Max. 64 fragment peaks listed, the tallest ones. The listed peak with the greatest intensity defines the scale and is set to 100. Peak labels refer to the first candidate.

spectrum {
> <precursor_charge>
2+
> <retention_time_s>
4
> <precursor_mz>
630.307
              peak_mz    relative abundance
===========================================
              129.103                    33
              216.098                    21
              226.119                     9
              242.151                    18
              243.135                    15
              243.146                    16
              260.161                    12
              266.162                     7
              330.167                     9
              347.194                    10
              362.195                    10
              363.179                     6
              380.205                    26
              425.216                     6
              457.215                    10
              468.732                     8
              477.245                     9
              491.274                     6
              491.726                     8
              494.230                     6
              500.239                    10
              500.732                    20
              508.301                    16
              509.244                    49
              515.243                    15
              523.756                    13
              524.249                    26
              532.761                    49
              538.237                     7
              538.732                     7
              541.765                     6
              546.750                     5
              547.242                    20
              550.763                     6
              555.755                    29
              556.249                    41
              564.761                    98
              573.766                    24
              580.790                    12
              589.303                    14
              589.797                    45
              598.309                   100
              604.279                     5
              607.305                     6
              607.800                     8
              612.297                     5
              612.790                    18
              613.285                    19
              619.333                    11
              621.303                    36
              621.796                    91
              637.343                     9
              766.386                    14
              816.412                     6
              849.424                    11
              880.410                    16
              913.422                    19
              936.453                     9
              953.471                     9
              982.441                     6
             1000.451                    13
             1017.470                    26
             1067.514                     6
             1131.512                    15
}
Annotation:
* 260.16 = y2
* 347.19 = y3
* 494.23 = y4
* 880.41 = y7
* 1017.47 = y8
* 1131.51 = y9
* 243.15 = b2
* 380.21 = b3
* 508.30 = b4
* 637.34 = b5
* 766.39 = b6
* 913.42 = b7
* 457.22 = b7++
* 1000.45 = b8
* 500.73 = b8++
* 564.76 = b9++
* 242.15 = y2-H2O
* 243.14 = y2-NH3
* 330.17 = y3-NH3
* 816.41 = y7-CH4SO
* 953.47 = y8-CH4SO
* 500.24 = y8-H2O++
* 1067.51 = y9-CH4SO
* 226.12 = b2-NH3
* 362.20 = b3-H2O
* 363.18 = b3-NH3
* 491.27 = b4-NH3
* 619.33 = b5-H2O
* 849.42 = b7-CH4SO
* 936.45 = b8-CH4SO
* 982.44 = b8-H2O
* 491.73 = b8-H2O++
* 555.76 = b9-H2O++
* 556.25 = b9-NH3++
* 598.31 = precursor-CH4SO++
* 621.30 = precursor-H2O++
* 621.80 = precursor-NH3++
* 216.10 = int(SQ)
* 266.16 = int(HK)
* 509.24 = int(NHKE)
* 524.25 = int(HKEE)
Plausible peptides: {"KNHKEEM(ox)SQL": "99%"}
Modifications: oxidation on M7; Chemical formula: C51H86N16O19S; Calculated monoisotopic mass: 1258.5976 Da; Explained intensity: 72%; Bonds covered: 9 of 9; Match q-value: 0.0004; Termini: one end was not made by the enzyme; Stretches of unproven order: none

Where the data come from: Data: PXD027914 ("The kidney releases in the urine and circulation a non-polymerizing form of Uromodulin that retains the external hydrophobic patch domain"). Sampled organism(s): Homo sapiens. Experimental condition: method: Orbitrap Fusion Lumos, chymotrypsin digest, EThcD. Digestion of the proteins employed chymotrypsin. The technique used to fragment the peptides was HCD.